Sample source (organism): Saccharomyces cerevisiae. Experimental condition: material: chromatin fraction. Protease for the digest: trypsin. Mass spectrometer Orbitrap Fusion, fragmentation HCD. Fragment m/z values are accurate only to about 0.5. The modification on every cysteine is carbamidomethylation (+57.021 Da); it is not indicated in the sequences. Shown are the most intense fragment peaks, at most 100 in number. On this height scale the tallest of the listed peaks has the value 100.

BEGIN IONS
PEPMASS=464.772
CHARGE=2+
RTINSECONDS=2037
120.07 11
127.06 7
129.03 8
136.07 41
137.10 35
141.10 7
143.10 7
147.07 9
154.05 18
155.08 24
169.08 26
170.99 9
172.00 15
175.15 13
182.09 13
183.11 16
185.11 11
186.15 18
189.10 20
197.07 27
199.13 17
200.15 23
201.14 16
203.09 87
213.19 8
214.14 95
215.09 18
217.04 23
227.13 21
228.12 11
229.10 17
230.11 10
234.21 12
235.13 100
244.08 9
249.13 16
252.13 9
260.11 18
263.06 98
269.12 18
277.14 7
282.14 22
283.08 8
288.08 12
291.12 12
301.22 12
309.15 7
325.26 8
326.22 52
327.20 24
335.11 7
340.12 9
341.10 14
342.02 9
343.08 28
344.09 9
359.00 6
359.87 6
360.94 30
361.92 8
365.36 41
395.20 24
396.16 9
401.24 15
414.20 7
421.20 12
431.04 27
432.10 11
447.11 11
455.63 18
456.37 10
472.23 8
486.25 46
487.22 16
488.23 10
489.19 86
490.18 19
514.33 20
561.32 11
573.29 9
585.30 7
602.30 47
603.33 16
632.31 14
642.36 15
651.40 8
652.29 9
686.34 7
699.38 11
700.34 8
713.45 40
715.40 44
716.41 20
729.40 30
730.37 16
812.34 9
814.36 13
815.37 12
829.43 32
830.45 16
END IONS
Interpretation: VNLLYGNK(+8) (confident, 99%)
Mods: a heavy SILAC label on K8
Elemental formula: C36[13C]6H69N9[15N]2O12
Monoisotopic mass: 927.5269 Da
Share of listed intensity explained: 29%
Cleavages seen: 7 of 7
Protein: NADH-cytochrome b5 reductase 2 (MCR1, P36060)
Species: Saccharomyces cerevisiae
Precursor neutral mass: 927.529 Da
Identified fragments:
155.08  y1 +K(+8)
269.12  y2 +N
326.22  y3 +G
489.19  y4 +Y
602.30  y5 +L
715.40  y6 +L
829.43  y7 +N
214.14  b2 +VN
327.20  b3 +L
252.13  y2-NH3
472.23  y4-NH3
197.07  b2-NH3
642.36  b6-H2O
186.15  a2
136.07  immonium Y
490.18  y4 isotope
716.41  y6 isotope
830.45  y7 isotope